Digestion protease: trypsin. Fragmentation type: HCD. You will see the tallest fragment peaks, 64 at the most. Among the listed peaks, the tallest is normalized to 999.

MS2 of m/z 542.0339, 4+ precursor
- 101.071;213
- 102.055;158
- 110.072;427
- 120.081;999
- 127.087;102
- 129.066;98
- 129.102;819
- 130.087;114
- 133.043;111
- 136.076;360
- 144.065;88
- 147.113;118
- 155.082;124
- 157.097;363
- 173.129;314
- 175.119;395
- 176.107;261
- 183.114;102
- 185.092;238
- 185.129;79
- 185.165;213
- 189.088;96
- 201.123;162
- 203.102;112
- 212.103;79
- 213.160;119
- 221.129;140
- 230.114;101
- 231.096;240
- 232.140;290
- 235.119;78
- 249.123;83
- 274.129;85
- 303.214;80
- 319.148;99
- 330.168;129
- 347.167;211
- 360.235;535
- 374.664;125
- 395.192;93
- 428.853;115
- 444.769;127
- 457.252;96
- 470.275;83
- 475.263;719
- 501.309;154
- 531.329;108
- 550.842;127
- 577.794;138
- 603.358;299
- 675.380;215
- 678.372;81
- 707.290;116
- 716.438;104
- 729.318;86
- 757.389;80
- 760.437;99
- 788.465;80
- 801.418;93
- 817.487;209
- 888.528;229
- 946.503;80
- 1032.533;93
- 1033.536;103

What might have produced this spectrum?
SPGPHC[Carbamidomethyl]AQTEVIATLKN[Deamidated]GRK
Reliability: 0.99

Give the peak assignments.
{"y1": 147.11, "y2": 303.21, "y3": 360.24, "y4": 475.26, "y5": 603.36, "y6": 716.44, "y7": 817.49, "y8": 888.53, "y8 2+": 444.77, "y9 2+": 501.31, "y10 2+": 550.84, "b2": 185.09, "b7": 707.29, "y1-H2O": 129.10, "y1-NH3": 130.09, "y4-H2O": 457.25, "a2": 157.10, "internal TEV": 330.17, "immonium Q": 101.07, "immonium E": 102.06, "immonium H": 110.07, "immonium C(cam)": 133.04}

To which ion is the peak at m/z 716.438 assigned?
The ion observed at m/z 716.438 is y6. It represents the last 6 residues (LKNGRK), charge 1+.